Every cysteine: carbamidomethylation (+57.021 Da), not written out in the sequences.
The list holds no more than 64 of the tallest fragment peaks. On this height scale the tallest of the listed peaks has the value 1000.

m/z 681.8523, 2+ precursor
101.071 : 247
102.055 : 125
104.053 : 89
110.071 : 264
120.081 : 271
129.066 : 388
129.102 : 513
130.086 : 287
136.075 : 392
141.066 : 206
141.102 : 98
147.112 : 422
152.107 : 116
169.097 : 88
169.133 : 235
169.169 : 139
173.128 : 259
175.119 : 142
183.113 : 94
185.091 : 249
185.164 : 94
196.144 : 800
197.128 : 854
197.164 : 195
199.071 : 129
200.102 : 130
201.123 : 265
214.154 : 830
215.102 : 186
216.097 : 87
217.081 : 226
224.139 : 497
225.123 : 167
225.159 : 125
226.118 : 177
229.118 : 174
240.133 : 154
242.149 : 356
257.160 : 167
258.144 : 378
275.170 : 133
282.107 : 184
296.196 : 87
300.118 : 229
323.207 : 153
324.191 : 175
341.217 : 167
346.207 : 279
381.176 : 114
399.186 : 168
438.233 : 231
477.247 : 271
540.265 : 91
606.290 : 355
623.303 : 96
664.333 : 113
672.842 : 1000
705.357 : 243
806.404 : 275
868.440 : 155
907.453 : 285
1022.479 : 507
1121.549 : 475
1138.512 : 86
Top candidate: QLVDTTVEMAQK - very strong
Mods: none
Formula: C57H99N15O21S
Mass error: +2.9 ppm
Matched intensity: 63%
Observed mass: 1361.690 Da
Order not shown by the fragments: Q1-L2
Peak assignments: 672.842 -> prec-H2O^2, 214.154 -> a2, 129.102 -> y1-H2O, 1022.479 -> y9, 224.139 -> b2-H2O, 1121.549 -> y10, 147.112 -> y1, 258.144 -> y2-NH3, 242.149 -> b2, 606.290 -> y5, 130.086 -> y1-NH3, 907.453 -> y8, 346.207 -> y3, 806.404 -> y7, 477.247 -> y4, 201.123 -> int. TV, 173.128 -> int. TV-CO, 101.071 -> a1, 705.357 -> y6, 438.233 -> b4-H2O, 217.081 -> int. DT, 215.102 -> int. VD, 324.191 -> b3-NH3, 229.118 -> int. VE, 341.217 -> b3, 225.123 -> b2-NH3, 257.160 -> y2-H2O, 868.440 -> b8-H2O, 323.207 -> b3-H2O, 275.170 -> y2, 200.102 -> int. AQ, 199.071 -> int. DT-H2O, 102.055 -> E immonium, 183.113 -> int. TV-H2O, 540.265 -> b5-NH3, 104.053 -> M immonium

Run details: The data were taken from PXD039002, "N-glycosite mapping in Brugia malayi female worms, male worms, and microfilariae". The sample comes from Brugia malayi. Experimental condition: material: microfilariae; time: microfilariae; treatment: PNGase F deglycosylation in 18O water; extract: total tryptic peptides (no enrichment). The enzyme used for digestion was trypsin. Fragmentation was carried out by HCD, with Q Exactive as the instrument.